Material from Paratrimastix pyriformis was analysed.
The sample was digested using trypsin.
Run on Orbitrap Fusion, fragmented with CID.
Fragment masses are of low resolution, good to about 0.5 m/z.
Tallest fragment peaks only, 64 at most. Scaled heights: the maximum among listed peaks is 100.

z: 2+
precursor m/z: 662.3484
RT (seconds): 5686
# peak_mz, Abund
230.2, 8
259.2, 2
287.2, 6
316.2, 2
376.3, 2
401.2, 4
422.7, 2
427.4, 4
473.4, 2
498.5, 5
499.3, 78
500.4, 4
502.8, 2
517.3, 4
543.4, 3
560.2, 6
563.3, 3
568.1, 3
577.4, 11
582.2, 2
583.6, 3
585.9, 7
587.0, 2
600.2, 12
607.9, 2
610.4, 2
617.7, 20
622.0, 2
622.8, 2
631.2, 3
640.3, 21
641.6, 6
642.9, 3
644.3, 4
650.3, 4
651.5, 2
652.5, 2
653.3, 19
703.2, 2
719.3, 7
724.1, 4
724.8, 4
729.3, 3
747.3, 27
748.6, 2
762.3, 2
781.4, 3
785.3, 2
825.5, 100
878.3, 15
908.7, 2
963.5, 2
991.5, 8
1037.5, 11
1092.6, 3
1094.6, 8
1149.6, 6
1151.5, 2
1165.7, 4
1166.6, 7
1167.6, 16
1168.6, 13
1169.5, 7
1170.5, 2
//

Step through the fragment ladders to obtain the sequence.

With m/z 662.3484 and charge 2+, the precursor has a neutral mass of 1322.682 Da.

y ions read from the C-terminal end; the starting point is water plus a proton (19.018):
y? 577.4: +558.4 = unidentified residues
y? 825.5: +248.1 = a gap that fits F + T, or M(+15.99) + T (order open)
y? 1037.5: +212.0 = a gap that fits D + P, or L/I + V (order open)
Last y ion to MH+: 286.2 = G with the terminal +229.16

Starting from a proton (1.007), the b series reads from the N-terminus:
b1 287.2: +286.2 = G with the terminal +229.16
b3 499.3: +212.1 = a gap that fits D + P, or L/I + V (order open)
b4 600.2: +100.9 = T
b5 747.3: +147.1 = F
b7 991.5: +244.2 = a gap that fits D + E, or F + P, or L/I + M, or M(+15.99) + P (order open)
b8 1092.6: +101.1 = T
b9 1149.6: +57.0 = G
The whole peptide (MH+ - H2O) lies 156.1 above the last b ion, matching R

The steps fix [TMT6plex]-G[212.1 Da]TF[244.2 Da]TGR, where a mass stands for residues that they leave open.

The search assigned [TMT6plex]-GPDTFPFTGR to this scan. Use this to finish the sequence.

- PD: calculated 212.080, observed 212.1
- PF: calculated 244.121, observed 244.2
Its calculated mass is 1322.682 Da, and the precursor gives 1322.682.

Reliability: 99%
Marked peaks: 577.4 y5+, 825.5 y7+, 1037.5 y9+, 287.2 b1+, 499.3 b3+, 600.2 b4+, 747.3 b5+, 991.5 b7+, 1092.6 b8+, 1149.6 b9+, 560.2 y5-NH3+, 719.3 a5+, 963.5 a7+, 653.3 p-H2O++, 500.4 b3+ 13C